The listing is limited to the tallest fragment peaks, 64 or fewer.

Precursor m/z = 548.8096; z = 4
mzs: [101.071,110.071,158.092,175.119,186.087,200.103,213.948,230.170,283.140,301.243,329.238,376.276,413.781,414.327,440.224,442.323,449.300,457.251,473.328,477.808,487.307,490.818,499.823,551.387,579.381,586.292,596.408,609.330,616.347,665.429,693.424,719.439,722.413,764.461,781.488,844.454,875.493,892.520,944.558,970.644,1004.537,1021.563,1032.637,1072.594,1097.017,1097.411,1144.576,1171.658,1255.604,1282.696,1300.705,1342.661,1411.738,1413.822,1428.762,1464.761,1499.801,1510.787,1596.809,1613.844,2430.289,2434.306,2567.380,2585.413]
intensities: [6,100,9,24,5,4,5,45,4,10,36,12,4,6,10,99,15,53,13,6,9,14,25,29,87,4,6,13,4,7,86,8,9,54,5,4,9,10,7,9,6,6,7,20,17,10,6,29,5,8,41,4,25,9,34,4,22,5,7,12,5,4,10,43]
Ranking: {"(+229.16)-VLHNAQEVEK(+229.16)EPGQR": 0.99}
Mods: a TMT 6/10/11-plex tag on the N-terminus and a TMT 6/10/11-plex tag on K10
Calculated mass: 2191.2115 Da
Mass error: -1.0 ppm
Share of listed intensity explained: 76%
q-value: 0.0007
Source protein: DNA ligase 3 (LIG3, P49916)
Location: 454-468
Protein's organism: Homo sapiens
Neutral mass: 2191.209 Da
Annotated peaks: y1 (175.12), y4 (457.25), y5 (586.29), y7 (1072.59), y8 (1171.66), y9 (1300.71), y10 (1428.76), y11 (1499.80), y12 (1613.84), b1 (329.24), b2 (442.32), b3 (579.38), b4 (693.42), b5 (764.46), b6 (892.52), b7 (1021.56), y1-NH3 (158.09), y4-NH3 (440.22), y9-H2O (1282.70), y10-NH3 (1411.74), y12-NH3 (1596.81), b6-NH3 (875.49), b7-NH3 (1004.54), a1 (301.24), a2 (414.33), a3 (551.39), a4 (665.43), int NA (186.09), int AQ (200.10), int PGQ (283.14), int EK(+229.16) (487.31), int EK(+229.16)E (616.35), immonium Q (101.07), immonium H (110.07), cleaved tag (230.17)

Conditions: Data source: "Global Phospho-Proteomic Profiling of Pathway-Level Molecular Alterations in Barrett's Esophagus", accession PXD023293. Organism: Homo sapiens. Conditions of this sample: material: esophageal biopsy; multiplexed: Barrett's esophagus, paired adjacent normal and non-Barrett's control biopsies. The digestion used trypsin. Source instrument: Q Exactive HF-X. Fragment m/z values are singly charged equivalents where a charge could be assigned, and as recorded otherwise.